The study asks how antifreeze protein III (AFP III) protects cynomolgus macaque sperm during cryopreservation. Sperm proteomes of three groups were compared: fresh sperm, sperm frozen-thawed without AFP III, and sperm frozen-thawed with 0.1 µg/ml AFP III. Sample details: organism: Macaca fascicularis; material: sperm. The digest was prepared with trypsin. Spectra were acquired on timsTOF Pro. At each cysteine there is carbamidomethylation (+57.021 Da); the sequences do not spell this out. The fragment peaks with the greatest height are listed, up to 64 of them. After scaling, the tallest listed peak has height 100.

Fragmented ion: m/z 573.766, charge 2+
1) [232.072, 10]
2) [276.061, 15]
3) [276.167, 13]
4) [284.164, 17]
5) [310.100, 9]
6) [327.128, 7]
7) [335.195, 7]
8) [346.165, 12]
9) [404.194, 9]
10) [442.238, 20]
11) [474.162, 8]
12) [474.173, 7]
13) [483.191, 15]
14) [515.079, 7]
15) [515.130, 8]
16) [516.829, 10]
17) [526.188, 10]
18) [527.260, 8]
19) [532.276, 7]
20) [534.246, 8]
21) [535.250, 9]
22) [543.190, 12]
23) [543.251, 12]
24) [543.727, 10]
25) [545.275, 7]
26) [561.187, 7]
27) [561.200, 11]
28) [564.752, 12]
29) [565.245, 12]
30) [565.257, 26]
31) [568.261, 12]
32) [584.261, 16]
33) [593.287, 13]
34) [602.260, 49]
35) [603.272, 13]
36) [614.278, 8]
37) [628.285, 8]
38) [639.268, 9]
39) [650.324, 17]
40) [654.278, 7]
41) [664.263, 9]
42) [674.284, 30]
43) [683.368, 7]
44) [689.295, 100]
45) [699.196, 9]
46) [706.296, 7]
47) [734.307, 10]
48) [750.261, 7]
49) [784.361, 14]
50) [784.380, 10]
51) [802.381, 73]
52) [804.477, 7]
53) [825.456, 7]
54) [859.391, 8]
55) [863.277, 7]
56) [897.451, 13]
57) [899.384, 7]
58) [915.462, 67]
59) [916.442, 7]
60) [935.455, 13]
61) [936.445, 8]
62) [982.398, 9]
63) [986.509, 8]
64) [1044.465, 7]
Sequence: CALLSCASHK
Confidence: secure
Mods: only the fixed ones
Molecular formula: C46H79N15O15S2
Theoretical neutral mass: 1145.5321 Da
Intensity explained: 48%
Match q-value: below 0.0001
Precursor neutral mass: 1145.517 Da
Ions assigned:
1) [232.072, 10] b2
2) [276.061, 15] unassigned
3) [276.167, 13] unassigned
4) [284.164, 17] y2
5) [310.100, 9] unassigned
6) [327.128, 7] unassigned
7) [335.195, 7] unassigned
8) [346.165, 12] unassigned
9) [404.194, 9] unassigned
10) [442.238, 20] y4
11) [474.162, 8] unassigned
12) [474.173, 7] unassigned
13) [483.191, 15] unassigned
14) [515.079, 7] unassigned
15) [515.130, 8] unassigned
16) [516.829, 10] unassigned
17) [526.188, 10] unassigned
18) [527.260, 8] b5-18
19) [532.276, 7] unassigned
20) [534.246, 8] unassigned
21) [535.250, 9] unassigned
22) [543.190, 12] unassigned
23) [543.251, 12] unassigned
24) [543.727, 10] unassigned
25) [545.275, 7] b5
26) [561.187, 7] unassigned
27) [561.200, 11] unassigned
28) [564.752, 12] precursor-18(2+)
29) [565.245, 12] unassigned
30) [565.257, 26] precursor-17(2+)
31) [568.261, 12] unassigned
32) [584.261, 16] y5-18
33) [593.287, 13] unassigned
34) [602.260, 49] y5
35) [603.272, 13] unassigned
36) [614.278, 8] unassigned
37) [628.285, 8] unassigned
38) [639.268, 9] unassigned
39) [650.324, 17] unassigned
40) [654.278, 7] unassigned
41) [664.263, 9] unassigned
42) [674.284, 30] unassigned
43) [683.368, 7] unassigned
44) [689.295, 100] y6
45) [699.196, 9] unassigned
46) [706.296, 7] unassigned
47) [734.307, 10] unassigned
48) [750.261, 7] unassigned
49) [784.361, 14] unassigned
50) [784.380, 10] y7-18
51) [802.381, 73] y7
52) [804.477, 7] unassigned
53) [825.456, 7] unassigned
54) [859.391, 8] unassigned
55) [863.277, 7] unassigned
56) [897.451, 13] y8-18
57) [899.384, 7] unassigned
58) [915.462, 67] y8
59) [916.442, 7] unassigned
60) [935.455, 13] unassigned
61) [936.445, 8] unassigned
62) [982.398, 9] b9-18
63) [986.509, 8] y9
64) [1044.465, 7] unassigned